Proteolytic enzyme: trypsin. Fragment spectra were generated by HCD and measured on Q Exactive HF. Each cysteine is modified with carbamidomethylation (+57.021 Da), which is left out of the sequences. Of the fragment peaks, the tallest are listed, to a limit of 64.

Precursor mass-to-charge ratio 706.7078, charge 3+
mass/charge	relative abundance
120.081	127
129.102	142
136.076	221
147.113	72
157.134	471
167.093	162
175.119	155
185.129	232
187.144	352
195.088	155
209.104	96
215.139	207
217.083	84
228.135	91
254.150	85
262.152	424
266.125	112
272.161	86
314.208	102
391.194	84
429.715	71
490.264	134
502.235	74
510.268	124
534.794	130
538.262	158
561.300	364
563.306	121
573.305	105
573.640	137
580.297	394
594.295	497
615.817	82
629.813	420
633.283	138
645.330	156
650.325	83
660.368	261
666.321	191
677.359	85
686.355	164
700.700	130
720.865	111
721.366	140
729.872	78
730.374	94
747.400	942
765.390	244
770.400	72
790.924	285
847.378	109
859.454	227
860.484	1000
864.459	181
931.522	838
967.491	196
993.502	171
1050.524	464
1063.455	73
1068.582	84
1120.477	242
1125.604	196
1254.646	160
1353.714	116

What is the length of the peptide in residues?
21 amino acid residues.

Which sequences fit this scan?
ALSEHGAVVEGHALSVAVESR
Confidence in the match: very strong
Not ruled out: none close

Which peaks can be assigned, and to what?
175.119: y1
262.152: y2
391.194: y3
490.264: y4
561.300: y5
660.368: y6
747.400: y7
860.484: y8
931.522: y9
1068.582: y10
534.794: y10^2
1125.604: y11
563.306: y11^2
1254.646: y12
1353.714: y13
677.359: y13^2
790.924: y16^2
859.454: y17^2
967.491: y19^2
645.330: y19^3
185.129: b2
272.161: b3
538.262: b5
666.321: b7
765.390: b8
864.459: b9
993.502: b10
1050.524: b11
594.295: b12^2
629.813: b13^2
686.355: b14^2
729.872: b15^2
730.374: y7-NH3
254.150: b3-H2O
720.865: b15-H2O^2
770.400: b16-H2O^2
157.134: a2
510.268: a5
700.700: p-H2O^3
167.093: int. HG-CO
195.088: int. HG
209.104: int. HA
217.083: int. SE
228.135: int. GAV
266.125: int. HGA
721.366: b15-H2O^2 M+1